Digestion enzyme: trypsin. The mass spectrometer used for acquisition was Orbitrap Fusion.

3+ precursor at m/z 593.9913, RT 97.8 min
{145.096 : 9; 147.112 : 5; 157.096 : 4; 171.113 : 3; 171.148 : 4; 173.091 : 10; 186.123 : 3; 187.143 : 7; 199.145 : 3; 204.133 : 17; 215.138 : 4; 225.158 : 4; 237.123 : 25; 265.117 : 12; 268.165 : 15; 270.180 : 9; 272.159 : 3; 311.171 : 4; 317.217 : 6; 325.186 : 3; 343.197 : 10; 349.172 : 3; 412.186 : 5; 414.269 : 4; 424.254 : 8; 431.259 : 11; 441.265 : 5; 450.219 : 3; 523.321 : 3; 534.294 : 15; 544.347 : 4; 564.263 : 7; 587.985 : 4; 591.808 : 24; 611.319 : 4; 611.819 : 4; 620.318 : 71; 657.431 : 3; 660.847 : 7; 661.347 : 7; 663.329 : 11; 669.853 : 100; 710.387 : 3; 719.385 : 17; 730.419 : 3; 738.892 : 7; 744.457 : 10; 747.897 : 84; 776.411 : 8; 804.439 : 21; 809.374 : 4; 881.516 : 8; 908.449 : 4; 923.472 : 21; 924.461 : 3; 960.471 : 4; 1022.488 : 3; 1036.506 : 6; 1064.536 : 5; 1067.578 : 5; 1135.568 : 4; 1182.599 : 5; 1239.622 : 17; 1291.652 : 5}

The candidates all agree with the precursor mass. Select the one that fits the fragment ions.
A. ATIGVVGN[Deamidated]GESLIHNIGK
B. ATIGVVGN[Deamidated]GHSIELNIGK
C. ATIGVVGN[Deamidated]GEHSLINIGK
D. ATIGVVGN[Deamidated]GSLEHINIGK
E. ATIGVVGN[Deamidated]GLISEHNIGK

ATIGVVGN[Deamidated]GEHSLINIGK, option C.

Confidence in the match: 99%
Peak annotations: y13²⁺ = 669.853 | y15²⁺ = 747.897 | y12²⁺ = 620.318 | y11²⁺ = 591.808 | y16²⁺ = 804.439 | y14²⁺ = 719.385 | y2 = 204.133 | y12 = 1239.622 | y10²⁺ = 534.294 | b3-H2O = 268.165 | y4 = 431.259 | y7 = 744.457 | b4 = 343.197 | b2 = 173.091 | internal IGV = 270.180 | a2 = 145.096 | b5-H2O = 424.254 | y8 = 881.516 | y15-H2O²⁺ = 738.892 | y13-H2O²⁺ iso1 = 661.347 | internal TI-CO = 187.143 | y13-H2O²⁺ = 660.847 | b11 = 1036.506 | y3 = 317.217 | y1 = 147.112 | y8²⁺ = 441.265 | y11 = 1182.599 | y10 = 1067.578 | internal TI = 215.138 | internal GV = 157.096 | internal VV-CO = 171.148 | prec-H2O³⁺ = 587.985 | y5 = 544.347 | internal IG = 171.113 | y2-H2O = 186.123 | y6 = 657.431 | b6-H2O = 523.321 | internal VV = 199.145 | y14-H2O²⁺ = 710.387 | internal TIG = 272.159 | b4-H2O = 325.186